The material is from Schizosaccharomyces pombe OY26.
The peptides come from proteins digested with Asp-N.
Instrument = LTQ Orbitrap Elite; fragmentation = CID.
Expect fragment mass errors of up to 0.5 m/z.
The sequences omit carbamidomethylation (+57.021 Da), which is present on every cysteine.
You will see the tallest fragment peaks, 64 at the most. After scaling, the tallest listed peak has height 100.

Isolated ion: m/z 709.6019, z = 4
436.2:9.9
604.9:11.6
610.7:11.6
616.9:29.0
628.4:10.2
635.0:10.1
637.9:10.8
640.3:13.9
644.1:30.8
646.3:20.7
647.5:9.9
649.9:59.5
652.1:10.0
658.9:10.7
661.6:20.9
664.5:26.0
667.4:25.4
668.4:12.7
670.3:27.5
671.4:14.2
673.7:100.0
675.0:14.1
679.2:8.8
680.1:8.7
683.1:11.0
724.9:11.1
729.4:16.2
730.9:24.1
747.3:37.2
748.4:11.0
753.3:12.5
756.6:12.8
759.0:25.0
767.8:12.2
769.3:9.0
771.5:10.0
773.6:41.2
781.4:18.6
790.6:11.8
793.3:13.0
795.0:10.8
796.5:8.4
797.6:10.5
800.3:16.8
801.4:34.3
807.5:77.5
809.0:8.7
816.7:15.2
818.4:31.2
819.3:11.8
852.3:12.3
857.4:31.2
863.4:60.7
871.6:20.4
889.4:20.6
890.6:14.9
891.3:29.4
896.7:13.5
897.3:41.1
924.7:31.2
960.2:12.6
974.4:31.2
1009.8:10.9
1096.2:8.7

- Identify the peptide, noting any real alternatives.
  DIRLGDGEKKSSETDSEVAATKTPATE, confident, 99%

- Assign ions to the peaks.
  y6 at 646.3; b18 3+ at 649.9; b6 at 670.3; b6 M+1 at 671.4; y7-H2O at 729.4; y7 at 747.3; y7 M+1 at 748.4; b14 2+ at 759.0; b22 3+ at 773.6; b15-H2O 2+ or b23 3+ at 807.5; y8 at 818.4; y8 M+1 at 819.3; b25 3+ at 863.4; y9 at 889.4; b17 2+ at 924.7; b18 2+ at 974.4